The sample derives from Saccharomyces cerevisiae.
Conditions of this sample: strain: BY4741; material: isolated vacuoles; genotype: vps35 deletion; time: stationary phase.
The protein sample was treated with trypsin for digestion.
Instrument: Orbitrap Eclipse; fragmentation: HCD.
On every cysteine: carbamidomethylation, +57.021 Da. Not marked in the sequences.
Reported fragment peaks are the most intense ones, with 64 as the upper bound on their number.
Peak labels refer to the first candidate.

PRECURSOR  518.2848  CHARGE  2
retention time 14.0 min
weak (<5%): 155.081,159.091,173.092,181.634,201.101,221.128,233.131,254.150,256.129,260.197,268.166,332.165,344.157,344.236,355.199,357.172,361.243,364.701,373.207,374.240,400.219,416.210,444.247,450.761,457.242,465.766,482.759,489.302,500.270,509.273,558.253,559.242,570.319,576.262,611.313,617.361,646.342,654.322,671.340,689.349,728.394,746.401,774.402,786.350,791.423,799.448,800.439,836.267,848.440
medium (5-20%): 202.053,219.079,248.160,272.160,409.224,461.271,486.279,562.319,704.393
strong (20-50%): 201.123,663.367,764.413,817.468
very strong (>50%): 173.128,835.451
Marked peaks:
  155.081 internal-AT-H2O
  173.092 internal-AT
  173.128 a_2
  201.123 b_2
  254.150 b_3-H2O
  260.197 y_2
  272.160 b_3
  355.199 b_4-H2O
  373.207 b_4
  374.240 y_3
  409.224 y_8-H2O++
  444.247 y_4-NH3
  461.271 y_4
  465.766 y_9-H2O++
  562.319 y_5
  646.342 y_6-NH3
  663.367 y_6
  746.401 y_7-H2O
  764.413 y_7
  835.451 y_8
Peptide call: SIATTTSNLK (confident)
Chemical formula: C43H78N12O17
Cleavages seen: 7 of 9
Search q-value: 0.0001
Protein: Serine/threonine-protein kinase VPS15 (VPS15, P22219)
Protein's organism: Saccharomyces cerevisiae
Precursor neutral mass: 1034.555 Da
Stretches of unproven order: S1-I2, L9-K10
Apparently also in the isolation window: AM(+15.99)LSQQITK (2+), giving b_2 219.079, y_2 248.160, b_3 332.165, y_3 361.243, y_4 489.302, y_5 617.361, y_6 704.393